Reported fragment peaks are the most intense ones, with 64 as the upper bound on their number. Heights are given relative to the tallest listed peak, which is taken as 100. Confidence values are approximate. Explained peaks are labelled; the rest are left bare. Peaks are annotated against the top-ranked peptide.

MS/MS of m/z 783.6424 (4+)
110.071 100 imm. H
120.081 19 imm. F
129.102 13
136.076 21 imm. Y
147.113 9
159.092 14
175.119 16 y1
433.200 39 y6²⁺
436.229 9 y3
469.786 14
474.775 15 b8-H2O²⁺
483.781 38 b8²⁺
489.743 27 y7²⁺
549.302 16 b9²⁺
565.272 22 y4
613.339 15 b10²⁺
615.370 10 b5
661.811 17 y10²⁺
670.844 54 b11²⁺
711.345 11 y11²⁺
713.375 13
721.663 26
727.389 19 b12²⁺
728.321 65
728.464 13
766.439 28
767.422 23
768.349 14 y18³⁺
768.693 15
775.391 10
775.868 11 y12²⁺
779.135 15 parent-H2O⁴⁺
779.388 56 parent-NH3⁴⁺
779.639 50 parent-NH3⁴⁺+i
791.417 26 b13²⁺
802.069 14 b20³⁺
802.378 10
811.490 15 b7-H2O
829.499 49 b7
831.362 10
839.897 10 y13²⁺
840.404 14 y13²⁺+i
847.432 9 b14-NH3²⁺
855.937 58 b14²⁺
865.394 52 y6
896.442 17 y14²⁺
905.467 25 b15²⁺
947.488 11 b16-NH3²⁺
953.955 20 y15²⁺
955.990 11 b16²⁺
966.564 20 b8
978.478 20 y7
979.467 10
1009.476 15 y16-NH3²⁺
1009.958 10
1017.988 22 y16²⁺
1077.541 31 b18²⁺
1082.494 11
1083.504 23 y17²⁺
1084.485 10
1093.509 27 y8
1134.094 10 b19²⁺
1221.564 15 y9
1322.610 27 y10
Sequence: LRTMLITHMQDLQEVTQDLHYENFR 0.99
Modifications: none; Mass error: +2.4 ppm; Intensity explained: 79%; Backbone bonds with an ion: 18 of 24; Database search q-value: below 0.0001; Precursor neutral mass: 3130.540 Da; Order not fixed by the main ion series: L1-L5, I6-T7, N23-F24

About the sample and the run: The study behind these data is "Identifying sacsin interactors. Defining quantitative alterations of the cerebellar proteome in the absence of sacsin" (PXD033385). Species listed for the study: Homo sapiens and Mus musculus. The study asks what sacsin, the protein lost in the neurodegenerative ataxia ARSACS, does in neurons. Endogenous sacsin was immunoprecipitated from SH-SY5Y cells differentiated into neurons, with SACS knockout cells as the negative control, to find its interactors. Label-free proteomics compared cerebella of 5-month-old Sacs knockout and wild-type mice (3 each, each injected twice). Sample conditions: strain: C57BL/6; material: cerebellum; genotype: wild type; extract: whole tissue lysate (8 M urea); method: Orbitrap Exploris 480. The peptides result from digestion with trypsin. Fragmentation | HCD.